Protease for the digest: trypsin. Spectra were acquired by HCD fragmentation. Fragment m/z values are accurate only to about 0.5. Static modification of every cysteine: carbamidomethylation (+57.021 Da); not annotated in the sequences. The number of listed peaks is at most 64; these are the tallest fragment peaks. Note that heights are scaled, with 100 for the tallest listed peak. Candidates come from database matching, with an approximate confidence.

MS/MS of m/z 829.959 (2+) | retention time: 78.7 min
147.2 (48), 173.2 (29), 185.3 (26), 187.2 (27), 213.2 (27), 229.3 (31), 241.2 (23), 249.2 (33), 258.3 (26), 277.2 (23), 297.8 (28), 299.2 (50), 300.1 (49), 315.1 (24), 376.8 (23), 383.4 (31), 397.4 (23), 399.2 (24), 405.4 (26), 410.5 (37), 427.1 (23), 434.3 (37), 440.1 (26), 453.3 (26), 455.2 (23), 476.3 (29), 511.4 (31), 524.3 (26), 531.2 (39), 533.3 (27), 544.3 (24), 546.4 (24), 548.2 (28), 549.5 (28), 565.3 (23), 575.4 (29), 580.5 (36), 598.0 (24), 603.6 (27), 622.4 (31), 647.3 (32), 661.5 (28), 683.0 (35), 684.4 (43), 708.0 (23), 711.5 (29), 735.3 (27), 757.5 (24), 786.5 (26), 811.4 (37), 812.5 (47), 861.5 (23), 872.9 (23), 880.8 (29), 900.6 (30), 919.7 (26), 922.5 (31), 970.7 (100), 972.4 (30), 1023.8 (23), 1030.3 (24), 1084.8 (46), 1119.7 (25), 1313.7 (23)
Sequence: IYQGLNPGGALVLSEK
Certainty: secure
Modified residues: none; Explained intensity: 23%; Bond coverage: 8 of 15; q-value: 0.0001; Neutral mass: 1657.903 Da; Order taken from the database: I1-Y2, G4-L5, A10-V12, L13-E15
Ions assigned: y10 970.7 | y1 147.2 | y11 1084.8 | a2 249.2 | b9 900.6 | b5 or y5 575.4 | y4 476.3 | a6 661.5 | b7 786.5 | b3 405.4 | y2-18 258.3 | b2 277.2